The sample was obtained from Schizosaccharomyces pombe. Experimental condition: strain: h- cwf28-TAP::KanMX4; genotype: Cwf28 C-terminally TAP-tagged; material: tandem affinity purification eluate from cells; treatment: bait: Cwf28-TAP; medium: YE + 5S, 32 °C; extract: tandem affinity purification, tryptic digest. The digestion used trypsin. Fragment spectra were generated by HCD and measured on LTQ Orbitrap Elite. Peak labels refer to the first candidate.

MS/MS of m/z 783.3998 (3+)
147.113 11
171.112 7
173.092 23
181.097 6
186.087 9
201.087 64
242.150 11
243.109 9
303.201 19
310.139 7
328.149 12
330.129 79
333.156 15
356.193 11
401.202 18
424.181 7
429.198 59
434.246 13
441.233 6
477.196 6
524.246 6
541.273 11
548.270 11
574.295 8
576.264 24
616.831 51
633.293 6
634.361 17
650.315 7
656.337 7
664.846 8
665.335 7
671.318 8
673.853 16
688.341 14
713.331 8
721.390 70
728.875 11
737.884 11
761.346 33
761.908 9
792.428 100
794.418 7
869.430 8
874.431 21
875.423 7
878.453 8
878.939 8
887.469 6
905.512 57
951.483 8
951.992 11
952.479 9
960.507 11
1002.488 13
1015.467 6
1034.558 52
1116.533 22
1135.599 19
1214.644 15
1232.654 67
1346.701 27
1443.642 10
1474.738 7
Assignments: y1 147.113; a2 173.092; int(GQ) 186.087; b2 201.087; int(QI) 242.150; int(QN) 243.109; y3 303.201; int(PTE-H2O) 310.139; int(PTE) 328.149; b3 330.129; int(FGQ) 333.156; int(IQN) 356.193; a4 401.202; b4 429.198; y4 434.246; int(PTEI) 441.233; a5 548.270; b5 576.264; y12++ 616.831; b6 633.293; y6 634.361; y13-H2O++ 664.846; y13-NH3++ 665.335; y13++ 673.853; y7 721.390; y14-H2O++ 728.875; y14++ 737.884; b7 761.346; y8 792.428; y15++ 794.418; b8 874.431; y17-NH3++ 878.453; y9 905.512; y18-NH3++ 951.992; y18++ 960.507; b9 1002.488; y10 1034.558; b10 1116.533; y11 1135.599; y12-H2O 1214.644; y12 1232.654; y13 1346.701
Peptide: AEEVFGQIQNPTEIASSIMGVK, firm
Modified residues: none
Molecular formula: C102H166N26O35S
Calculated mass: 2347.1730 Da
Precursor mass error: +2.0 ppm
Backbone bonds with an ion: 18 of 21
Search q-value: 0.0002
Protein's organism: Schizosaccharomyces pombe
Observed mass: 2347.178 Da
Order not fixed by the main ion series: A1-E2, S17-I18, G20-V21